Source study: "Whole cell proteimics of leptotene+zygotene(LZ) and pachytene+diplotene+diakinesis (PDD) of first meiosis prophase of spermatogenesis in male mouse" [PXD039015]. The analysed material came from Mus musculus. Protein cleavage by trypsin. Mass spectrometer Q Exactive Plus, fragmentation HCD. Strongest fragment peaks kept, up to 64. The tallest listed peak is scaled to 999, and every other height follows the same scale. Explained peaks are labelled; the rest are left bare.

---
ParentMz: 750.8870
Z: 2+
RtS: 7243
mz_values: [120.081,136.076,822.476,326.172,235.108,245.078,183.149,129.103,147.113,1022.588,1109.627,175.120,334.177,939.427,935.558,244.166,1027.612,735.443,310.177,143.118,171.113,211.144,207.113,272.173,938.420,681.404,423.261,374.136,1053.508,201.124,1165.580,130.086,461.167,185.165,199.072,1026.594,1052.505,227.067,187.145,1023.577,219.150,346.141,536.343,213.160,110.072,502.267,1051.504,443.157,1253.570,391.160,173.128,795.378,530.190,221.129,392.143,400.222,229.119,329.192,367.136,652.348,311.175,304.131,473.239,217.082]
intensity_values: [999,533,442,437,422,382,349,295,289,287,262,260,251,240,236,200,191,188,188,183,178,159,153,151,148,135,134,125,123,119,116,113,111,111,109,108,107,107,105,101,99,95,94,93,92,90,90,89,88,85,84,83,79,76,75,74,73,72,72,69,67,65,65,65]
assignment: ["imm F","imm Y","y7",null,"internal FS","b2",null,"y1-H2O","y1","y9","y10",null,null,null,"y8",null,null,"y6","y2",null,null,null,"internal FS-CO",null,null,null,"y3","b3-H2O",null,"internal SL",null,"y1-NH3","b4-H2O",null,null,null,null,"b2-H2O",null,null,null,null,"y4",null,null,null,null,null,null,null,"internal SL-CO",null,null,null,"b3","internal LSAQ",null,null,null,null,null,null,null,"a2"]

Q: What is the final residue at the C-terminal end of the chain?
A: That is lysine (K).

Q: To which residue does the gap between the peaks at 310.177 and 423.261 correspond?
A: A difference of 113.084 is observed; it matches leucine or isoleucine (L/I), residue mass 113.084.

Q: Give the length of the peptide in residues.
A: 13 amino acid residues.

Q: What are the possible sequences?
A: EDFSSLSAQLLYK
Certainty: 99%